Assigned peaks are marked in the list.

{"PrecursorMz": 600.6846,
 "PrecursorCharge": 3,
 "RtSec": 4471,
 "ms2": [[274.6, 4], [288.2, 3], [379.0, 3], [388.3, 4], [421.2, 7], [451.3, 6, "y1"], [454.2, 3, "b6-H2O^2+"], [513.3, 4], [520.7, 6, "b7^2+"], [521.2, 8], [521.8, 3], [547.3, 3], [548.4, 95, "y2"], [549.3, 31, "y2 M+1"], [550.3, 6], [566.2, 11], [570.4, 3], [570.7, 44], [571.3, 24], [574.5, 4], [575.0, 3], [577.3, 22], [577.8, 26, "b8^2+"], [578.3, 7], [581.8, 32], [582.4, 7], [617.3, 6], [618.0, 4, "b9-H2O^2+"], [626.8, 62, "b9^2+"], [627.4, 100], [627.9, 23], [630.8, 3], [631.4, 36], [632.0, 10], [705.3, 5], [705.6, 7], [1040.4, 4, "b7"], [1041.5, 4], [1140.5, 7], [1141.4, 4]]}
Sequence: [TMTpro]-GAEYTVDLVPK[TMTpro] - 90%
Molecular formula: C70[13C]14H136N14[15N]4O24; Precursor mass error: -0.3 ppm; Intensity explained: 37%; Backbone bonds with an ion: 4 of 10

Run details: The sample under study is from Streptomyces formicae. Sample conditions: material: whole-cell biomass; medium: SFM agar; time: 5 days growth. Digest: trypsin. MS instrument: Orbitrap Eclipse | fragmentation: CID. Fragment tolerance: 0.5 m/z.